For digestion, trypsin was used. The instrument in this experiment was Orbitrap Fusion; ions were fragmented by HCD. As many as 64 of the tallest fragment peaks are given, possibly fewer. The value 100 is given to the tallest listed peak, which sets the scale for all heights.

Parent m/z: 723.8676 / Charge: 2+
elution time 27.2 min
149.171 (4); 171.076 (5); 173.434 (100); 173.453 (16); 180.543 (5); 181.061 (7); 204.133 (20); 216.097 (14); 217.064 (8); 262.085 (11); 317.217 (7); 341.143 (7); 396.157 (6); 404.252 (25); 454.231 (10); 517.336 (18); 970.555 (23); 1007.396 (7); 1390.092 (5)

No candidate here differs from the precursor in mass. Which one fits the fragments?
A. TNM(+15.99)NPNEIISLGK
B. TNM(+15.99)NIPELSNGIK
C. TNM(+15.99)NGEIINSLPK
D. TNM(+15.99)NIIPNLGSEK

It is A, TNM(+15.99)NPNEIISLGK. Counting the matched b and y ions gives 6 for A, 3 for B, 2 for C and 2 for D.

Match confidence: confident, 99%
Assignments: [(204.133, "y2"), (317.217, "y3"), (404.252, "y4"), (517.336, "y5"), (970.555, "y9"), (216.097, "b2"), (341.143, "internal PNE"), (454.231, "internal PNEI")]